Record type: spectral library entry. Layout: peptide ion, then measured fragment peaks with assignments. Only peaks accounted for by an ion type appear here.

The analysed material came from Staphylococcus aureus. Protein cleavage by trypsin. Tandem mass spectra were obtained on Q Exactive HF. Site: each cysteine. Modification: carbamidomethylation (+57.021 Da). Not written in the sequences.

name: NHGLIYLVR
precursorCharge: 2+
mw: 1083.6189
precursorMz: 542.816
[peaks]
86.097 100.0 imm L/I
110.072 84.5 imm H
136.076 25.1 imm Y
158.093 6.5 y1-17
171.113 4.7 internal GL
175.119 45.9 y1
195.088 13.8 internal HG
224.114 12.4 a2
235.083 72.2 b2-17
249.160 8.9 internal IY-28
252.109 54.3 b2
257.161 10.6 y2-17
274.187 6.9 y2
277.155 12.4 internal IY
284.197 11.2 internal GLI
292.104 17.3 b3-17
309.131 14.8 b3
370.245 6.0 y3-17
387.271 7.6 y3
390.239 5.2 internal LIY
405.188 7.1 b4-17
422.214 4.9 b4
447.261 7.8 internal GLIY
485.796 13.4 y8^2+
533.309 4.6 y4-17
550.335 21.6 y4
663.419 27.1 y5
776.503 18.0 y6
833.525 67.0 y7
Probability: 99%

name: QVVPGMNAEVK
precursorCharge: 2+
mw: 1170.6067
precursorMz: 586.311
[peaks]
84.045 9.6 imm E-18
84.081 12.1 imm K-17
101.071 7.3 a1
102.055 6.6 imm E
129.102 16.0 y1-18
130.086 12.0 y1-17
147.113 21.1 y1
200.140 100.0 a2
210.124 55.3 b2-18
211.108 9.7 b2-17
228.134 54.3 b2
246.181 21.0 y2
286.122 9.3 internal PGM
309.192 21.0 b3-18
310.176 6.8 b3-17
315.130 8.5 internal NAE
327.203 12.6 b3
400.165 18.0 internal PGMN
423.213 16.0 y8^2+
446.261 9.3 y4
471.201 16.0 internal PGMNA
560.304 9.4 y5
600.244 26.9 internal PGMNAE
691.344 6.4 y6
748.366 20.3 y7
845.419 47.8 y8
944.486 6.3 y9
Probability: 99%